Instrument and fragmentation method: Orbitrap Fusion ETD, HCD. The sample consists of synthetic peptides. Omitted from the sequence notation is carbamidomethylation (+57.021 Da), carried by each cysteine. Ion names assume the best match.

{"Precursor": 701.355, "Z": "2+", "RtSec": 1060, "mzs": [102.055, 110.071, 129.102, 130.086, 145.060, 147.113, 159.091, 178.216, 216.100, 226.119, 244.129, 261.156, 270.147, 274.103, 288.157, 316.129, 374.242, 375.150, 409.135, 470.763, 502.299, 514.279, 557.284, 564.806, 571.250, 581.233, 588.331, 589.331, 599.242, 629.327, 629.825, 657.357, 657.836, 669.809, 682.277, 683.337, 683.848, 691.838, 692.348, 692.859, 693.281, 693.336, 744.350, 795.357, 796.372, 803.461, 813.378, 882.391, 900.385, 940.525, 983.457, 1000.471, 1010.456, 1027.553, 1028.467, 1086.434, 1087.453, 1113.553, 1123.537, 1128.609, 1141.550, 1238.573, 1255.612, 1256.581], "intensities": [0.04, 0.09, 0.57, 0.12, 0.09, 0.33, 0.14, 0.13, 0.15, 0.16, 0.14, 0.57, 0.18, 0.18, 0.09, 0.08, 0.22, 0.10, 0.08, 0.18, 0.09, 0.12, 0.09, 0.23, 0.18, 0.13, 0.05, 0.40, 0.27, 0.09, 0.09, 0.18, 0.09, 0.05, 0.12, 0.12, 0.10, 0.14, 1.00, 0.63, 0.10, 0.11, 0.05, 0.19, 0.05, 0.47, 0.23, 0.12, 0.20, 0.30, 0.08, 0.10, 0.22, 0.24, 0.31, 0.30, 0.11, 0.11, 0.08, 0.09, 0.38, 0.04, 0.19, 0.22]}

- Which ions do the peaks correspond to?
  147.113: y1 +K, 261.156: y2 +N, 374.242: y3 +L, 502.299: y4 +Q, 589.331: y5 +S, 803.461: y7 +TI, 940.525: y8 +H, 470.763: y8++, 1027.553: y9 +S, 514.279: y9++, 1128.609: y10 +T, 564.806: y10++, 629.327: y11++ +E, 657.836: y12++ +G, 145.060: b2 +SG, 274.103: b3 +E, 375.150: b4 +T, 599.242: b6 +SH, 813.378: b8 +TI, 1028.467: b10 +SQ, 1141.550: b11 +L, 1255.612: b12 +N, 129.102: y1-H2O, 130.086: y1-NH3, 244.129: y2-NH3, 581.233: b6-H2O, 682.277: b7-H2O, 795.357: b8-H2O, 882.391: b9-H2O, 1010.456: b10-H2O, 1123.537: b11-H2O, 1238.573: b12-NH3, 571.250: a6, 1000.471: a10, 1113.553: a11, 692.348: precursor-H2O++, 216.100: int SQ, 102.055: immonium E, 110.071: immonium H, 629.825: y11++ M+1, 692.859: precursor-H2O++ M+1, 796.372: b8-H2O M+1

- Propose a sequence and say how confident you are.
  SGETSHTISQLNK
Estimated probability: 0.99

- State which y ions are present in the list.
  y1, y2, y3, y4, y5, y7, y8, y9, y10, y11 and y12.

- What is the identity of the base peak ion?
  m/z 692.348 = precursor-H2O++; the whole peptide after loss of water.